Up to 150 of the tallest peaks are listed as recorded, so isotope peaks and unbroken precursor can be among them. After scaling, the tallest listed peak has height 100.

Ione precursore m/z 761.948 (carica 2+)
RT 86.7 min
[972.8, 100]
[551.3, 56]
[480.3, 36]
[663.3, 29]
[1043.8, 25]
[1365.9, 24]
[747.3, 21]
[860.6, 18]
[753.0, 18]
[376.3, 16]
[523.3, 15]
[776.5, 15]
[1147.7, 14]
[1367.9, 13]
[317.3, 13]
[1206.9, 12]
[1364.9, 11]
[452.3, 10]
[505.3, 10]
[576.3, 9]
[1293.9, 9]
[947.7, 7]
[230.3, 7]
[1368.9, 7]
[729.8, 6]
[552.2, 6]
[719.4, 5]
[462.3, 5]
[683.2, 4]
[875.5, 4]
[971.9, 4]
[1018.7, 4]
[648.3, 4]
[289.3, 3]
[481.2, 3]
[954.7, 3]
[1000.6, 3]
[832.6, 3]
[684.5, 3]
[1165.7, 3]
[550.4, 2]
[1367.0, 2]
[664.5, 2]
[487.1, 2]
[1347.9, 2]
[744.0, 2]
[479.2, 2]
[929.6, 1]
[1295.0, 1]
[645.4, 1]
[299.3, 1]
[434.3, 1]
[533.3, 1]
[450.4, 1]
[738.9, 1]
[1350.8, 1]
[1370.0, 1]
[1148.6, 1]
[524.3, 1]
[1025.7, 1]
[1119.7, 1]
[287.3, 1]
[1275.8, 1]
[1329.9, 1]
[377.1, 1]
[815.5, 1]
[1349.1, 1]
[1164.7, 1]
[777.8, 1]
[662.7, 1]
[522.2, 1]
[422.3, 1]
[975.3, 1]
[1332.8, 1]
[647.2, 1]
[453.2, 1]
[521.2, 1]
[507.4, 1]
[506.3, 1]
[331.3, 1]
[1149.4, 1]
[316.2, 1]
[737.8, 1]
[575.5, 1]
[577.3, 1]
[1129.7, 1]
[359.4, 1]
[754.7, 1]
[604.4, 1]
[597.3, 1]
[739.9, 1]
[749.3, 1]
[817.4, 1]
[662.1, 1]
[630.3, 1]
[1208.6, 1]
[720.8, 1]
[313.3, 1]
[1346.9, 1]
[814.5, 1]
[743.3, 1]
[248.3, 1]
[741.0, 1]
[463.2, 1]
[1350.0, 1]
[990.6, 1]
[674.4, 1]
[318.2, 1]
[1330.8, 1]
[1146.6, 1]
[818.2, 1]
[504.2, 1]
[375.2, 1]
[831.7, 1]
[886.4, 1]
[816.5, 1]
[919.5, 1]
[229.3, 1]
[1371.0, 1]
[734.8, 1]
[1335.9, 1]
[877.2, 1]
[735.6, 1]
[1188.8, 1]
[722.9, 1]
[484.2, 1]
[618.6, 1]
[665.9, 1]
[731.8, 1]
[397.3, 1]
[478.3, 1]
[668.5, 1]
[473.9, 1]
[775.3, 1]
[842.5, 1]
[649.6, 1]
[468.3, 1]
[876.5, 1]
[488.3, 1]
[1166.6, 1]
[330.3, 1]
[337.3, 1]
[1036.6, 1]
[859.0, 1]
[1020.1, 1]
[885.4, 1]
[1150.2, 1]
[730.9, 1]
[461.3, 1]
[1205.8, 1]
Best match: (+229.16)-SYAPVISAEK(+229.16)
Confidence in the match: confident
PTMs: a TMT 6/10/11-plex tag on the N-terminus and a TMT 6/10/11-plex tag on K10
Molecular formula: C64[13C]8H117N13[15N]2O20
Intensity explained: 76%
Backbone bonds with an ion: 9 of 9
Species: Paratrimastix pyriformis
Measured neutral mass: 1521.881 Da
Termini: one end was not made by the enzyme
Matched peaks: 376.3 -> y_1 | 505.3 -> y_2 | 576.3 -> y_3 | 663.3 -> y_4 | 776.5 -> y_5 | 875.5 -> y_6 | 972.8 -> y_7 | 1043.8 -> y_8 | 1206.9 -> y_9 | 317.3 -> b_1 | 480.3 -> b_2 | 551.3 -> b_3 | 648.3 -> b_4 | 747.3 -> b_5 | 860.6 -> b_6 | 947.7 -> b_7 | 1018.7 -> b_8 | 1147.7 -> b_9 | 954.7 -> y_7-18 | 462.3 -> b_2-18 | 1000.6 -> b_8-18 | 289.3 -> a_1 | 452.3 -> a_2 | 523.3 -> a_3 | 719.4 -> a_5 | 832.6 -> a_6 | 753.0 -> precursor-18^2+ | 377.1 -> y_1 iso1 | 463.2 -> b_2-18 iso1 | 481.2 -> b_2 iso1 | 506.3 -> y_2 iso1 | 552.2 -> b_3 iso1 | 577.3 -> y_3 iso1 | 664.5 -> y_4 iso1 | 876.5 -> y_6 iso1 | 1148.6 -> b_9 iso1

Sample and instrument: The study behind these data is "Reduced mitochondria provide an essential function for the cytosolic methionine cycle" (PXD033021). The sample was obtained from Paratrimastix pyriformis. Experimental condition: material: cells; tmt channels: differential centrifugation subcellular fractions (LOPIT). The peptides come from proteins digested with trypsin. Run on Orbitrap Fusion, fragmented with CID. Low-resolution MS/MS; allow 0.5 m/z on fragment masses.